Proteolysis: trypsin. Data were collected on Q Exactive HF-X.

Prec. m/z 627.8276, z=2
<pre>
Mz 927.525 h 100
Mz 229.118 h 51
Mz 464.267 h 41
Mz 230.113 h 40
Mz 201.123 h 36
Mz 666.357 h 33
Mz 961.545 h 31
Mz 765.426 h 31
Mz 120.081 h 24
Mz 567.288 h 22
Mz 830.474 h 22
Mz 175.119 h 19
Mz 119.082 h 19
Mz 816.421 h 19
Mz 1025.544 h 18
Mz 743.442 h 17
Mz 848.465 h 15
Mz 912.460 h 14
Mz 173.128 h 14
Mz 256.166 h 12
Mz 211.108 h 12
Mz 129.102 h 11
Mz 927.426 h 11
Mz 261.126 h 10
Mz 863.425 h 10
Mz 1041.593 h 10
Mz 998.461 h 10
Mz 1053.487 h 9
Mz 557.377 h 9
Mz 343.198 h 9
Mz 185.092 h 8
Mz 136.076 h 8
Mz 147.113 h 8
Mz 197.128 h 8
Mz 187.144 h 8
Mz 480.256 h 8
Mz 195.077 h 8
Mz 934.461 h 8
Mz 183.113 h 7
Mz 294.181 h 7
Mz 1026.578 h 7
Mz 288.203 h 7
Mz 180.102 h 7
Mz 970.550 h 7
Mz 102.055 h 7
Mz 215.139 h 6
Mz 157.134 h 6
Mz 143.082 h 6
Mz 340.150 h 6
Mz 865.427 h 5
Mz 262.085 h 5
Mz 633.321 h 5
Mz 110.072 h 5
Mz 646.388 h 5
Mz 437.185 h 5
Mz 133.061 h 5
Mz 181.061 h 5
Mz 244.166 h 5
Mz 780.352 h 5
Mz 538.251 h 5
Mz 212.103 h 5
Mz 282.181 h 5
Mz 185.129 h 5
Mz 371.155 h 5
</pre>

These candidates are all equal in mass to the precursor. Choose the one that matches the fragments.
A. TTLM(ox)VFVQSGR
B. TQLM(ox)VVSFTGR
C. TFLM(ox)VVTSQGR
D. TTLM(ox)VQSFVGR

It is B, TQLM(ox)VVSFTGR. Matched b and y ions by option: 1 for A, 9 for B, 1 for C and 1 for D.

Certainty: 0.99
Interpreted peaks: 120.081 imm(F); 175.119 y1; 212.103 b2-H2O; 230.113 b2; 343.198 b3; 480.256 y4; 567.288 y5; 666.357 y6; 765.426 y7; 848.465 y8-CH4SO; 912.460 y8; 961.545 y9-CH4SO; 1025.544 y9
Looks chimeric with: EVVPSDAGVIIR (2+), giving 229.118 b2; 288.203 y2; 557.377 y5; 743.442 y7; 830.474 y8; 927.525 y9